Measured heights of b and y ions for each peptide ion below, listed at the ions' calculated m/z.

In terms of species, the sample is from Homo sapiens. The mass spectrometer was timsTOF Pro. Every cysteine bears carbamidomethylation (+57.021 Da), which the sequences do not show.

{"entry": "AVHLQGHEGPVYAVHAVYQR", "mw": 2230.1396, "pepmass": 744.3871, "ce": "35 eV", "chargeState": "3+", "ms2": {"841.924": [100, "y15^2"], "308.172": [74, "b3"], "773.405": [74, "y6"], "744.883": [66, "y13^2"], "513.759": [59, "b10^2"], "636.346": [56, "y5"], "466.241": [55, "y3"], "563.294": [54, "b11^2"], "943.511": [45, "y8"], "680.344": [36, "b13^2"], "565.309": [16, "y4"], "833.926": [15, "b16^2"], "680.362": [14, "y12^2"], "872.474": [14, "y7"], "549.314": [12, "b5"]}}

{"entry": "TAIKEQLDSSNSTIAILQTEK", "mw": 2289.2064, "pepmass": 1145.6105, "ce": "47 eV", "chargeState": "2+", "ms2": {"1073.547": [100, "b10"], "671.372": [58, "b6"], "784.456": [35, "b7"], "899.483": [33, "b8"], "618.346": [20, "y5"], "505.262": [14, "y4"], "731.430": [14, "y6"]}}

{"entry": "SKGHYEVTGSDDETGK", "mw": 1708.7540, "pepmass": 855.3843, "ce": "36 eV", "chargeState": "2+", "ms2": {"959.458": [100, "b9"], "410.215": [94, "b4"], "305.182": [77, "y3"], "808.332": [62, "y8"], "573.278": [52, "b5"], "801.389": [44, "b7"], "702.321": [42, "b6"], "434.225": [40, "y4"], "751.310": [40, "y7"], "902.437": [23, "b8"], "1137.491": [23, "y11"], "909.380": [19, "y9"]}}

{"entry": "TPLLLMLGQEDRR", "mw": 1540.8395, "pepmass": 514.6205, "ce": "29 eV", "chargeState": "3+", "ms2": {"615.835": [100, "y10^2"], "559.293": [76, "y9^2"], "672.377": [70, "y11^2"], "502.751": [41, "y8^2"], "873.454": [41, "y7"], "331.220": [40, "y2"], "425.276": [28, "b4"], "437.230": [27, "y7^2"], "538.360": [22, "b5"], "380.688": [21, "y6^2"], "782.484": [16, "b7"], "720.903": [16, "y12^2"], "1096.607": [16, "b10"], "312.192": [15, "b3"], "1004.494": [9, "y8"]}}

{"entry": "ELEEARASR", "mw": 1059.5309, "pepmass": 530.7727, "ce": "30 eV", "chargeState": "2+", "ms2": {"799.394": [100, "b7"], "243.134": [43, "b2"], "372.177": [41, "b3"], "572.256": [38, "b5"], "818.411": [28, "y7"], "886.427": [28, "b8"], "560.326": [15, "y5"]}}

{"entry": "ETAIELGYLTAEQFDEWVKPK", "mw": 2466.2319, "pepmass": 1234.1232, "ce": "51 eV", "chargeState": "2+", "ms2": {"244.166": [100, "y2"], "415.219": [90, "b4"], "372.261": [81, "y3"], "877.430": [75, "b8"], "471.329": [74, "y4"], "901.478": [68, "y7"], "657.345": [65, "b6"], "302.135": [62, "b3"], "1477.732": [60, "y12"], "714.367": [56, "b7"], "1091.562": [56, "b10"], "786.451": [49, "y6"], "544.261": [46, "b5"], "1376.684": [36, "y11"], "1291.642": [35, "b12"], "1176.605": [33, "y9"], "1305.647": [32, "y10"], "657.408": [29, "y5"], "1590.816": [29, "y13"], "1681.796": [19, "b15"], "1048.546": [15, "y8"], "990.514": [14, "b9"]}}

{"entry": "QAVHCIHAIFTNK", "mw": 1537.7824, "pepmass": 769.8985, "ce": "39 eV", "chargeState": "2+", "ms2": {"261.156": [100, "y2"], "362.203": [84, "y3"], "436.230": [81, "b4"], "917.441": [60, "b8"], "299.171": [54, "b3"], "1030.525": [54, "b9"], "943.536": [52, "y8"], "693.393": [47, "y6"], "622.356": [42, "y5"], "709.345": [40, "b6"], "1103.567": [39, "y9"], "846.404": [36, "b7"], "509.272": [34, "y4"], "1240.625": [25, "y10"], "596.261": [12, "b5"], "830.452": [10, "y7"]}}

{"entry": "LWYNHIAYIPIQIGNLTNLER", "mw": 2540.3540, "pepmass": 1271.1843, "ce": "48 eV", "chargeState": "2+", "ms2": {"714.336": [100, "b5"], "1271.657": [100, "b10"], "827.420": [57, "b6"], "300.171": [53, "b2"], "898.457": [47, "b7"], "1270.711": [47, "y11"], "1174.604": [22, "b9"]}}

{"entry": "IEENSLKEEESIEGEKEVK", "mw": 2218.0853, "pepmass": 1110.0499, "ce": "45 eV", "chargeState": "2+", "ms2": {"503.319": [100, "y4"], "1201.558": [62, "b10"], "689.383": [60, "y6"], "686.336": [48, "b6"], "814.430": [42, "b7"], "573.251": [20, "b5"], "1018.542": [20, "y9"]}}